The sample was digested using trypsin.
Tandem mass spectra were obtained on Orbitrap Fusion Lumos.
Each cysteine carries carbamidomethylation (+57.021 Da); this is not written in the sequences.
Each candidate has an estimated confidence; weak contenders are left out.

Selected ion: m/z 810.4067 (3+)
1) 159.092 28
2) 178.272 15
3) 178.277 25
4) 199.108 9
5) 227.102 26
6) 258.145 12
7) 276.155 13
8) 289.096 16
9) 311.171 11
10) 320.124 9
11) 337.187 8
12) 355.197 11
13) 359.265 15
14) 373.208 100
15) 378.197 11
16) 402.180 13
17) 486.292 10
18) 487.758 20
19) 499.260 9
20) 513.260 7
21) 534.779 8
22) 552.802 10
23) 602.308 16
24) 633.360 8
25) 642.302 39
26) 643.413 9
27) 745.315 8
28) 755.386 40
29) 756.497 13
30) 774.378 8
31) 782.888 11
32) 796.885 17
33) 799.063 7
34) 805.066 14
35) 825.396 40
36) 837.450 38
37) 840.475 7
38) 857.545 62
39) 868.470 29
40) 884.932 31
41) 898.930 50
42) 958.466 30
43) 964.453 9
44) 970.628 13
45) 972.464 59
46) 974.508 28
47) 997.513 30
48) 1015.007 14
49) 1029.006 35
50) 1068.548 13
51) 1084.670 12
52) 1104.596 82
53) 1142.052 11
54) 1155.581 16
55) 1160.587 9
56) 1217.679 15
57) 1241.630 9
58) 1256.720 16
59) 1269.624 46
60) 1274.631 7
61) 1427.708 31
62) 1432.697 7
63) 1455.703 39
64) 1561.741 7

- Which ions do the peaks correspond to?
  276.155 -> y2+ +EK; 373.208 -> y3+ +P; 486.292 -> y4+ +L; 633.360 -> y5+ +F; 837.450 -> y7+ +GF; 974.508 -> y8+ +H; 487.758 -> y8++; 1160.587 -> y9+ +W; 1274.631 -> y10+ +N; 1432.697 -> y12+ +AS; 1561.741 -> y13+ +E; 513.260 -> b4+; 642.302 -> b5+ +E; 755.386 -> b6+ +L; 378.197 -> b6++; 868.470 -> b7+ +I; 997.513 -> b8+ +E; 499.260 -> b8++; 1068.548 -> b9+ +A; 534.779 -> b9++; 1155.581 -> b10+ +S; 1269.624 -> b11+ +N; 1455.703 -> b12+ +W; 796.885 -> b13++ +H; 825.396 -> b14++ +G; 898.930 -> b15++ +F; 972.464 -> b16++ +F; 1029.006 -> b17++ +L; 1142.052 -> b19++ +PE; 258.145 -> y2-H2O+; 355.197 -> y3-H2O+; 840.475 -> a7+; 1241.630 -> a11+; 1427.708 -> a12+; 199.108 -> internal-PE-CO; 227.102 -> internal-PE; 159.092 -> imm(W)

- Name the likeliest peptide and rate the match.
  1. RMPQELIEASNWHGFFLPEK - 99%

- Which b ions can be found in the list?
  b4, b5, b6, b7, b8, b9, b10, b11, b12, b13, b14, b15, b16, b17 and b19.